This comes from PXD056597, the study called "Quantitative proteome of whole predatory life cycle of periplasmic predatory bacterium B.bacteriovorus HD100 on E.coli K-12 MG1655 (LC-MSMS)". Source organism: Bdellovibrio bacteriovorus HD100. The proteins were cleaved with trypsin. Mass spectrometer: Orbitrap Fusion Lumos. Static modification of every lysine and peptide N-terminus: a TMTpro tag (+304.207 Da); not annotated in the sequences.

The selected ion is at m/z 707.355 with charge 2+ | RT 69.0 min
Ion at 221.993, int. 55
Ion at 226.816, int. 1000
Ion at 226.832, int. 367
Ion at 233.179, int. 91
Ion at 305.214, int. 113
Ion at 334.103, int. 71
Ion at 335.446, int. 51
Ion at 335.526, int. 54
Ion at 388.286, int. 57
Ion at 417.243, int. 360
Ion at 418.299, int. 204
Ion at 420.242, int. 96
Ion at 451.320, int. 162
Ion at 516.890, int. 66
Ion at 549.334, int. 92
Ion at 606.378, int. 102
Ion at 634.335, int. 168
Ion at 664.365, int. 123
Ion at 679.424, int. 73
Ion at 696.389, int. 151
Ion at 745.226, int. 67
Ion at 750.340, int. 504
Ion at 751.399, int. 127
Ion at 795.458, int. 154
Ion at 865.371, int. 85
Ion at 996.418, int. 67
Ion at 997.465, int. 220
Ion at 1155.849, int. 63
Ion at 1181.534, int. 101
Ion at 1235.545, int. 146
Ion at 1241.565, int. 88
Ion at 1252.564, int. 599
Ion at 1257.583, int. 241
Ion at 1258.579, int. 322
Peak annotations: 417.243 [y3 +LER], 750.340 [y6 +SMD], 865.371 [y7 +D], 996.418 [y8 +M], 418.299 [b1 +L], 549.334 [b2 +M], 664.365 [b3 +D], 751.399 [b4 +S], 997.465 [b6 +MD], 305.214 [intact tag]
Best match: LMDSMDLER
Match probability: 0.99
Mods: only the fixed ones | Formula: C52[13C]7H101N13[15N]2O20S2 | Theoretical neutral mass: 1412.6964 Da | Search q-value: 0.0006 | Source protein: Large ribosomal subunit assembly factor BipA (typA, Q6MRF0) | Organism: Bdellovibrio bacteriovorus | Neutral mass: 1412.695 Da